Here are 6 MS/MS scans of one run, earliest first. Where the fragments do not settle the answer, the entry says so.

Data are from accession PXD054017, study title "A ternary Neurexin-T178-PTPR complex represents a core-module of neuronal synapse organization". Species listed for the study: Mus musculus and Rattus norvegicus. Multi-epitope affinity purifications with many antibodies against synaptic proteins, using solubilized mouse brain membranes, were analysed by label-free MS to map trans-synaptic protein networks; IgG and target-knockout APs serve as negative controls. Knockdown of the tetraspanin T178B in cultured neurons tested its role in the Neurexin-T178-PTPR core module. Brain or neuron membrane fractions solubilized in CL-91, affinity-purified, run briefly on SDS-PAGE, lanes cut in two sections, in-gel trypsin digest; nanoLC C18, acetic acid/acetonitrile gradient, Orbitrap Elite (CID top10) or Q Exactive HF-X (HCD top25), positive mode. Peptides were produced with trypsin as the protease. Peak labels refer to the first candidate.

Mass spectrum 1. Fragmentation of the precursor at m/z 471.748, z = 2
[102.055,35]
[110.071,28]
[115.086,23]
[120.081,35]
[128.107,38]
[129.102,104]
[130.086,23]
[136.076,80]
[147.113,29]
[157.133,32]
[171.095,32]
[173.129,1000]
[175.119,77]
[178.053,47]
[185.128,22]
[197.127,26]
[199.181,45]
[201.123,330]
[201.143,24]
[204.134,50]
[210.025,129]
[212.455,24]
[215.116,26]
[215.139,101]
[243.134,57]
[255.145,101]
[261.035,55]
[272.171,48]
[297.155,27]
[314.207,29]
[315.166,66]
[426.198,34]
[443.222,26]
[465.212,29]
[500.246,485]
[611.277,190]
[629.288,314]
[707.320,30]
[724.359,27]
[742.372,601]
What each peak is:
Imm-E	102.055
y1-H2O	129.102
y1-NH3	130.086
y1	147.113
a2	173.129
b2	201.123
LE-CO internal	215.139
LE internal	243.134
y3-H2O	297.155
b3	314.207
y3	315.166
y4-NH3	426.198
y4	443.222
y5	500.246
y6-H2O	611.277
y6	629.288
y7-H2O	724.359
y7	742.372
Best hit: SLLEGQD(-18.01)AK
Probability correct: 90%

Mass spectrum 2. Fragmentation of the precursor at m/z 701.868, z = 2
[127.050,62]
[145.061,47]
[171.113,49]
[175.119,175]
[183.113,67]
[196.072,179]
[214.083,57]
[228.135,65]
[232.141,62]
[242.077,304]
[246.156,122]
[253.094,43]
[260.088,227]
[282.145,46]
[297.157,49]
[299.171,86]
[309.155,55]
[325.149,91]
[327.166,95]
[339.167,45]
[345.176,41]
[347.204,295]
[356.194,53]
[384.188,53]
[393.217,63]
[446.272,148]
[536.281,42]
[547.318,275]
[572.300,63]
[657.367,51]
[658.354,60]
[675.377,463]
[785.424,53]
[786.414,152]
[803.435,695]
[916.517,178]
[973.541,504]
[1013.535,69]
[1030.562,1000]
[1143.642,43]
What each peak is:
a2	145.061
LG internal	171.113
y1	175.119
LGG internal	228.135
b3-H2O	242.077
y2	246.156
b3	260.088
GLQ internal	299.171
SSLG internal	345.176
y3	347.204
GGLQ internal	356.194
y7-H2O(2+)	393.217
y4	446.272
y5	547.318
y6-H2O	657.367
y6-NH3	658.354
y6	675.377
y7-H2O	785.424
y7-NH3	786.414
y7	803.435
y8	916.517
y9	973.541
y10-NH3	1013.535
y10	1030.562
y11	1143.642
Best hit: (+27.99)-GSSLGGLQQTVTAR
Probability correct: 55%
Close rivals: GSS(+27.99)LGGLQQTVTAR (confidence 35%)
The fragments leave the site open.

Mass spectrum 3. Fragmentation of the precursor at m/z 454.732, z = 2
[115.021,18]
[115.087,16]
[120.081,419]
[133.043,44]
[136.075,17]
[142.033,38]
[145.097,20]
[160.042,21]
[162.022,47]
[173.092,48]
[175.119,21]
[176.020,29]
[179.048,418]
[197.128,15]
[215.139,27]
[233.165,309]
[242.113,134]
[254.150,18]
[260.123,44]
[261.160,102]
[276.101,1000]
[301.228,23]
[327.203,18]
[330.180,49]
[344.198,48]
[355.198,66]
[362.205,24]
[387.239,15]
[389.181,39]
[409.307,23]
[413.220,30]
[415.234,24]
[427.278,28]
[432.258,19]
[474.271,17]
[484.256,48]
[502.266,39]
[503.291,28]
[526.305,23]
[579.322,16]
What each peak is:
Imm-F	120.081
Imm-C(cam)	133.043
TA-CO internal	145.097
TA internal	173.092
y1	179.048
IT-H2O internal	197.128
IT internal	215.139
a2	233.165
TAS-H2O internal	242.113
TAS internal	260.123
b2	261.160
y2	276.101
b3-H2O	344.198
b3	362.205
b4-H2O	415.234
b5-H2O	502.266
Best hit: FITASLPC(+57.02)
Probability correct: 98%

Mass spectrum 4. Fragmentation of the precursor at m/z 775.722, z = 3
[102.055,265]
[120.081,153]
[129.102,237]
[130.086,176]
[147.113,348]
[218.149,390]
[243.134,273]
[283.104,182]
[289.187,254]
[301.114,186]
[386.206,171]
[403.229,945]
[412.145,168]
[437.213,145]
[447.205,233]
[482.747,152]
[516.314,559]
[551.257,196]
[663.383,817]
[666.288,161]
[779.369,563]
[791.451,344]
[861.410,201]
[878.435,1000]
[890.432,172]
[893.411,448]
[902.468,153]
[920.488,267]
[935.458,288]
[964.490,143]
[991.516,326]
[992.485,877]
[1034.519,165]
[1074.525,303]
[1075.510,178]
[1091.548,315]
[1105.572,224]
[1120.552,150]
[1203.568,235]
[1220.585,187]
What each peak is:
y1-H2O	129.102
y1-NH3	130.086
y1	147.113
y4-NH3	447.205
y5	551.257
y6	666.288
y7	779.369
y8-NH3	861.410
y8	878.435
y19(2+)	1105.572
y10	1120.552
Best hit: DELVSILQRC(+47.98)IEVLDSSTEK
Probability correct: 30%

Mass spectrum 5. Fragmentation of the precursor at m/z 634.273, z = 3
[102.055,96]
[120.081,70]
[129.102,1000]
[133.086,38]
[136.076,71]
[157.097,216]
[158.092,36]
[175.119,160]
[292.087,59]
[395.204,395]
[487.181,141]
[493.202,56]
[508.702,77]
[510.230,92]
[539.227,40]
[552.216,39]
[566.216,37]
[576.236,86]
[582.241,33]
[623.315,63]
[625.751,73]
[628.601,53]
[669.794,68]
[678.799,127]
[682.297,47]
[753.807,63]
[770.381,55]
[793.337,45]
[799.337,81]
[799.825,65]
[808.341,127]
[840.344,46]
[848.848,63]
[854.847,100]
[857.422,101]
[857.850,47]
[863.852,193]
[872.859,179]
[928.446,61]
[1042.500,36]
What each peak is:
Imm-E	102.055
Imm-F	120.081
a2	129.102
Imm-Y	136.076
b2	157.097
y1-NH3	158.092
y1	175.119
y3	395.204
y4-NH3	493.202
y4	510.230
y14(3+)	539.227
y15(3+)	582.241
y5	623.315
p-NH3(3+)	628.601
y6	770.381
y14-H2O(2+)	799.337
y14-NH3(2+)	799.825
y14(2+)	808.341
y7	857.422
y15-H2O(2+)	863.852
y15(2+)	872.859
y8	928.446
y9	1042.500
Best hit: GVEGSDYINASFIDGYR with a calcium ion in place of two protons (+37.947 Da); the site is not settled
Probability correct: 45%
Close rivals: GVEGSDYINASFLDGYR with a calcium ion in place of two protons (+37.947 Da); the site is not settled (confidence 45%)
These differ only by I and L, which have the same mass.

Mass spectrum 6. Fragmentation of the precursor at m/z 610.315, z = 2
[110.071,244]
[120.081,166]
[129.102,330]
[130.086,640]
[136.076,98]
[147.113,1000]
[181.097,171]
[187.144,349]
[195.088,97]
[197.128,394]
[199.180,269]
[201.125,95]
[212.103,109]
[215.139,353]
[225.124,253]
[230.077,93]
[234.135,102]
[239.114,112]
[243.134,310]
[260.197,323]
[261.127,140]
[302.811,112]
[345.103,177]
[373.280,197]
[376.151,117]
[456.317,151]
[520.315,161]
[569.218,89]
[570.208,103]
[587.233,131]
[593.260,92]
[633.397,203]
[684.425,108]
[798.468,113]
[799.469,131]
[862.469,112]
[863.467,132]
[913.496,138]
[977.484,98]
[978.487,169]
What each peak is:
y1-H2O	129.102
y1-NH3	130.086
y1	147.113
a2	215.139
b2-H2O	225.124
DN internal	230.077
b2	243.134
y2	260.197
IM(+15.99) internal	261.127
DND internal	345.103
y3	373.280
DIM(+15.99) internal	376.151
y4-CH4SO	456.317
y4	520.315
b5-H2O	569.218
b5-NH3	570.208
b5	587.233
y5	633.397
y6-CH4SO	684.425
y7-CH4SO	798.468
y7	862.469
y8-CH4SO	913.496
y8	977.484
Best hit: (+27.99)-TLDNDIM(+15.99)LIK
Probability correct: 85%